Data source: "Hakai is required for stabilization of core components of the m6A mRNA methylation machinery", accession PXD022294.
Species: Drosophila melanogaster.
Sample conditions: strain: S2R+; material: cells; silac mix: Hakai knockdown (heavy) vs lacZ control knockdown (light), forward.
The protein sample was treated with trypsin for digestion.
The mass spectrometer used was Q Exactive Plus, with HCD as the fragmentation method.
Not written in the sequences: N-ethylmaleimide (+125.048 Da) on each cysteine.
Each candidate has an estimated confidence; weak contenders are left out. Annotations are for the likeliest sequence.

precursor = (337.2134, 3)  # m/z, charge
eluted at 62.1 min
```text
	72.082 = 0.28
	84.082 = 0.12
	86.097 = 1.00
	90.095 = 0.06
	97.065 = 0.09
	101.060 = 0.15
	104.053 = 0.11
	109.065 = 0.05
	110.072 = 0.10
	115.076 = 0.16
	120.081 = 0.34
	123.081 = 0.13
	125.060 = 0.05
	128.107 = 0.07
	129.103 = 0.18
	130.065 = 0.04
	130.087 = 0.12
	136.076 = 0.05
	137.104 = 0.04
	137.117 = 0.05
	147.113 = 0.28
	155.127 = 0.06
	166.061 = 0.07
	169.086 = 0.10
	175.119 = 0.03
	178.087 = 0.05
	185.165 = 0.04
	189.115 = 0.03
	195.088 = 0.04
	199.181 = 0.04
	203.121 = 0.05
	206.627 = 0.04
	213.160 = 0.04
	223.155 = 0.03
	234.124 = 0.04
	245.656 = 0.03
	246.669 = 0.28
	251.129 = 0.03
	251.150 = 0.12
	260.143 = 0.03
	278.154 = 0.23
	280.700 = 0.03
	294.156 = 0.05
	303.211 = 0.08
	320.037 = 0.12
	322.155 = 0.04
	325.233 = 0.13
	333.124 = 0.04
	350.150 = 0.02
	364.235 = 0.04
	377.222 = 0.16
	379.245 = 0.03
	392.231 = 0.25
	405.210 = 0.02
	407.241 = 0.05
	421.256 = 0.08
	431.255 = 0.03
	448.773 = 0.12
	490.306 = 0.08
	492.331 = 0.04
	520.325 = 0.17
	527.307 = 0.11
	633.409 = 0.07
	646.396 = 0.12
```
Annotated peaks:
y1 +K 147.11
y2 +M 278.15
y3 +V 377.22
y3^2 189.12
y4 +L 490.31
y4^2 245.66
y6 +GV 646.40
y7^2 +H 392.23
y8^2 +I 448.77
b3 +LIH 364.24
b4 +G 421.26
b5 +V 520.33
b6 +L 633.41
y1-H2O 129.10
y1-NH3 130.09
y2-H2O 260.14
a2 199.18
a5 492.33
VL-CO internal 185.17
HG internal 195.09
VL internal 213.16
IH-CO internal 223.16
IH internal 251.15
HGV internal 294.16
IHGV internal 407.24
imm. V 72.08
imm. K-NH3 84.08
imm. L/I 86.10
imm. M 104.05
imm. H 110.07
Match: LIHGVLVMK [99%]
PTMs: none; Matched intensity: 60%; Backbone bonds with an ion: 8 of 8; Species: Drosophila melanogaster; Stretches of unproven order: none